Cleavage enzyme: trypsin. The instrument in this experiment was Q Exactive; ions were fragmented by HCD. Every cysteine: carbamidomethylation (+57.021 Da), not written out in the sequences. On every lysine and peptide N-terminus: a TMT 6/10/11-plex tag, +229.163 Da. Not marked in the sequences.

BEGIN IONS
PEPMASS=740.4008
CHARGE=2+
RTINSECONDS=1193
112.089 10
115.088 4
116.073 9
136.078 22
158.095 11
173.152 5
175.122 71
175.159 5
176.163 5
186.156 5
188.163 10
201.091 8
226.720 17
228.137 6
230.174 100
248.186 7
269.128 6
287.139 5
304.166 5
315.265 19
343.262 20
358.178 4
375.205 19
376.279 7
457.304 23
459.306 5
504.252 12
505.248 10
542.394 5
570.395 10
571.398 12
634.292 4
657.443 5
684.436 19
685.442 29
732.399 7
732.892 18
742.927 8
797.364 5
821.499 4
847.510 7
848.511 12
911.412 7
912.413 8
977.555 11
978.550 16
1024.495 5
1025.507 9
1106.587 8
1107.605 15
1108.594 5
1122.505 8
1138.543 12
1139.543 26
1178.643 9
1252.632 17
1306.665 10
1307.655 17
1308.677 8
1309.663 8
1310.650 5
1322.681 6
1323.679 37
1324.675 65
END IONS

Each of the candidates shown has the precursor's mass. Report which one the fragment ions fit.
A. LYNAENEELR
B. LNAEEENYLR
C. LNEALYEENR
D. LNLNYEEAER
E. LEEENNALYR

Option D, LNLNYEEAER. The matched b and y ions number 2 for A, 3 for B, 3 for C, 9 for D and 2 for E.

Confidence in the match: 0.99
Identified fragments: 112.089 -> immonium R-NH3; 136.078 -> immonium Y; 158.095 -> y1-NH3; 175.122 -> y1; 230.174 -> tag ion; 287.139 -> y2-NH3; 304.166 -> y2; 315.265 -> a1; 343.262 -> b1; 358.178 -> y3-NH3; 375.205 -> y3; 457.304 -> b2; 504.252 -> y4; 505.248 -> int NLNY; 542.394 -> a3; 570.395 -> b3; 684.436 -> b4; 847.510 -> b5